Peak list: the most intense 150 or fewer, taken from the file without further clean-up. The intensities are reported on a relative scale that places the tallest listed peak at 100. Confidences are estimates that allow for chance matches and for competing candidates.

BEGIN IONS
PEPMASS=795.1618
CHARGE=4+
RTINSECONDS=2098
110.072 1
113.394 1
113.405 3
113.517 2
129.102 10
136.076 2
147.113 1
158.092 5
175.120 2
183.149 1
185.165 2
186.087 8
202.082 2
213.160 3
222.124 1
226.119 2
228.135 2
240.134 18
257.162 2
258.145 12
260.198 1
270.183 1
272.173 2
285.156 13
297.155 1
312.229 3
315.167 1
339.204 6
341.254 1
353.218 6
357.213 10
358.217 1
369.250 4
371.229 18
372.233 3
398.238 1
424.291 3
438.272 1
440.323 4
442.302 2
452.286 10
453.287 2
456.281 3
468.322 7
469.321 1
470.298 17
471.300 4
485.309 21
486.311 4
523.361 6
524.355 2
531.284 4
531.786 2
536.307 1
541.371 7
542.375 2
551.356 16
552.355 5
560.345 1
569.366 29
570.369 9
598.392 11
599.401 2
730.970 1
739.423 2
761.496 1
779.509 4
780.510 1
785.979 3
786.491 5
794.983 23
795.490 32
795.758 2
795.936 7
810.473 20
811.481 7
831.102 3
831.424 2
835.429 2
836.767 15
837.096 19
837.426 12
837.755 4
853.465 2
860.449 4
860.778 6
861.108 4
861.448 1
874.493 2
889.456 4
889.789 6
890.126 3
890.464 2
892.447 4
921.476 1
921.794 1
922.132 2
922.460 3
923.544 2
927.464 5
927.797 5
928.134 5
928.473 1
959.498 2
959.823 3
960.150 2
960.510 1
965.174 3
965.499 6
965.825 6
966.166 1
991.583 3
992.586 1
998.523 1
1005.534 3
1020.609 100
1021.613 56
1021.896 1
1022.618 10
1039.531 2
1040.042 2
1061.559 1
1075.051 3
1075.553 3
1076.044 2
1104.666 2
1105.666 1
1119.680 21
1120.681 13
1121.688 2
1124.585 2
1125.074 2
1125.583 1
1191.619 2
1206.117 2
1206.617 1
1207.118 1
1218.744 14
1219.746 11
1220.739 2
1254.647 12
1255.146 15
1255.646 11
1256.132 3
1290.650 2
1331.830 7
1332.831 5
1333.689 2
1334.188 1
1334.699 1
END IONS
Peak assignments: y1 175.120 | y6 739.423 | y7 853.465 | y9 1061.559 | y9^2 531.284 | y18^2 1039.531 | y19^2 1075.051 | y20^2 1124.585 | y21^2 1206.117 | y22^2 1254.647 | y22^3 836.767 | y23^3 860.449 | y24^2 1333.689 | y24^3 889.456 | y25^3 927.464 | y26^3 965.174 | b2 186.087 | b3 285.156 | b4 398.238 | a2 158.092 | a3 257.162 | imm H 110.072 | imm Y 136.076 | y9^2 isotope 531.786 | y22^3 isotope 837.096 | y22^3 2nd isotope 837.426 | y22^3 3rd isotope 837.755 | y23^3 isotope 860.778 | y23^3 2nd isotope 861.108 | y23^3 3rd isotope 861.448 | y24^3 isotope 889.789 | y24^3 2nd isotope 890.126 | y24^3 3rd isotope 890.464 | y25^3 isotope 927.797 | y25^3 2nd isotope 928.134 | y25^3 3rd isotope 928.473 | y19^2 isotope 1075.553 | y21^2 isotope 1206.617 | y21^2 2nd isotope 1207.118 | y22^2 isotope 1255.146 | y22^2 2nd isotope 1255.646 | y24^2 isotope 1334.188 | y24^2 2nd isotope 1334.699
Assignment: NAVLNSAPYVAEFARVEGLDAHNHSIQVR, 99%
Calculated mass: 3176.6115 Da; Precursor mass error: +2.1 ppm; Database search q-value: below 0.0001; Taxon: Akkermansia muciniphila; Neutral mass: 3176.618 Da; Residues whose order the peaks leave open: N1-A2, E12-D20, A21-H22, H24-V28
Another precursor seems to contribute: EKIVVPIPDIPQLK, 2+, precursor 794.99. Ions: y1 147.113 | b2 258.145 | y2 260.198 | b3 371.229 | b4 470.298 | y4 485.309 | b5 569.366 | y5 598.392 | b7 779.509 | y7 810.473 | b9 991.583 | y9 1020.609 | b10 1104.666 | y10 1119.680 | y11 1218.744 | y12 1331.830

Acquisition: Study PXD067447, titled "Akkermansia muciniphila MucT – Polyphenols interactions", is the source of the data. Species of origin: Akkermansia muciniphila ATCC BAA-835. Sample details: strain: MucT (ATCC BAA-835); material: cells; medium: basal medium; treatment: vehicle control; time: 21 h. The peptides result from digestion with trypsin. Fragmentation by HCD; spectra measured on Orbitrap Exploris 480.